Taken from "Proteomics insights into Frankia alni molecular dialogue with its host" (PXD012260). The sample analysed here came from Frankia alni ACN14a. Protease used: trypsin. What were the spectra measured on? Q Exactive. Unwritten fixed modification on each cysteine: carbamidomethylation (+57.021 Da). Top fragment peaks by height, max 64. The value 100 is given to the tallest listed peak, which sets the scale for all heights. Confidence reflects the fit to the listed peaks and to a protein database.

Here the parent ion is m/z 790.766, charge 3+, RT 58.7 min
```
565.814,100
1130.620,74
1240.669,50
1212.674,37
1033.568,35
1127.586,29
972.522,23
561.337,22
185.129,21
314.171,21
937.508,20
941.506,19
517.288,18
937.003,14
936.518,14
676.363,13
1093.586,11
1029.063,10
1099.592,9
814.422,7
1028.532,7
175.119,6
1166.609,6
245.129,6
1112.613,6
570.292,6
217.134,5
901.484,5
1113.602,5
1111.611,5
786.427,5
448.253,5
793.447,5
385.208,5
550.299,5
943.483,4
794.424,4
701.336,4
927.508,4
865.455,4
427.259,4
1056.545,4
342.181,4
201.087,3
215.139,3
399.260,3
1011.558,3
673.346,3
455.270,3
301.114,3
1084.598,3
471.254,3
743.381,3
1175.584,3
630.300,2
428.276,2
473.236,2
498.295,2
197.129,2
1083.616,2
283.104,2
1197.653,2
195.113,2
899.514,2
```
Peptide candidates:
#1 LAEIAATDRWIPPFLDLTTAR: very strong
Modifications: none | Intensity explained: 87% | Cleavages seen: 15 of 20 | Observed mass: 2369.276 Da
Interpreted peaks:
175.119 → y1
185.129 → b2
195.113 → int(PP)
197.129 → int(LT-H2O)
201.087 → int(AE)
215.139 → int(LT)
217.134 → int(PF-CO)
245.129 → int(PF)
314.171 → b3
342.181 → int(PPF)
385.208 → int(AEIA)
399.260 → a4
427.259 → b4
448.253 → y4
471.254 → b9(2+)
498.295 → b5
517.288 → y9(2+)
561.337 → y5
565.814 → y10(2+)
570.292 → int(PPFLD)
676.363 → y6
793.447 → y13(2+)
901.484 → y15(2+)
936.518 → y8
937.003 → y16(2+)
937.508 → y16(2+) M+1
941.506 → b9
972.522 → y17(2+)
1029.063 → y18(2+)
1033.568 → y9
1093.586 → y19(2+)
1099.592 → a10
1112.613 → y10-H2O
1113.602 → y10-NH3
1127.586 → b10
1130.620 → y10
1212.674 → a11
1240.669 → b11